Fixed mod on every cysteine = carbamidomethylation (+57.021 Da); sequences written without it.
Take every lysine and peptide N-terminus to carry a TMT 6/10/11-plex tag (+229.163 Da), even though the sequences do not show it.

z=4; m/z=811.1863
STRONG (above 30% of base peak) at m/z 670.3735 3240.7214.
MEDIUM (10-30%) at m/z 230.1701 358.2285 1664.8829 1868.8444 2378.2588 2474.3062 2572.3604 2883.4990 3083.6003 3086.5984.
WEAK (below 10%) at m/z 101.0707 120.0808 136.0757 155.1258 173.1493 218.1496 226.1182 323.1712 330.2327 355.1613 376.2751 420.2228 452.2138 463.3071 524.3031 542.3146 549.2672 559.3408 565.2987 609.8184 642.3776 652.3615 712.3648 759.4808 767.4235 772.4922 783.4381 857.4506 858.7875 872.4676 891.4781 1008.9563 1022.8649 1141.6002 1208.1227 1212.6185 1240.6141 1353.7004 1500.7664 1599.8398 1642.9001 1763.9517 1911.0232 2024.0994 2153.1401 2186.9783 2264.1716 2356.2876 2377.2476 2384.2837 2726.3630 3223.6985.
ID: QPSQPPPQEIFVPTTKEPCHSK plus a sodium ion in place of a proton (+21.982 Da), site not determined
Match probability: 90%
Source protein: Small proline-rich protein 3 (SPRR3, Q9UBC9)
Species: Homo sapiens
Peak identities: imm(Q) (101.07); imm(F) (120.08); whole tag (230.17); int(QPP) (323.17); a1 (330.23); b1 (358.23); y1 (376.28); y5-H2O²⁺ (420.22); y2 (463.31); b3-H2O (524.30); b3 (542.31); a4 (642.38); b4-H2O (652.36); b4 (670.37); b5 (767.42); y5 (857.45); a9 (1212.62); b9 (1240.61); b10 (1353.70); b11 (1500.77); b12 (1599.84); y10 (1642.90); y14 (2153.14); y15-NH3 (2264.17); y16 (2378.26); y18 (2572.36)

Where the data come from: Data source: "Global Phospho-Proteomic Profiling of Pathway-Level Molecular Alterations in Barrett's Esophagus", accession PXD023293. Material from Homo sapiens was analysed. The sample: material: esophageal biopsy; multiplexed: Barrett's esophagus, paired adjacent normal and non-Barrett's control biopsies. enzyme=trypsin. Spectra from Q Exactive HF-X. Note that fragments of known charge are reported as if singly charged.